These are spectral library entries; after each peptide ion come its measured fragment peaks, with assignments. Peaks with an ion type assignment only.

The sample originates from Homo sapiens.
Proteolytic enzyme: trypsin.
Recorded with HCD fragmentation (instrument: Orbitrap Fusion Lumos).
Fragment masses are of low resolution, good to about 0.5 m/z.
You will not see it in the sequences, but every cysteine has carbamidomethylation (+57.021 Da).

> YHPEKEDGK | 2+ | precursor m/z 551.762
129.11 | 12% "y1-H2O"
147.05 | 5% "y1"
204.15 | 12% "y2"
273.12 | 20% "a2"
301.12 | 99% "b2"
370.08 | 13% "a3"
430.26 | 5% "y4-H2O"
448.21 | 5% "y4"
470.44 | 17% "y8 2+"
542.88 | 18% "precursor-H2O 2+"
576.21 | 5% "y5"
784.36 | 10% "b6"
802.39 | 100% "y7"
803.36 | 47% "y7 13C"
Estimated confidence: almost certain, 99%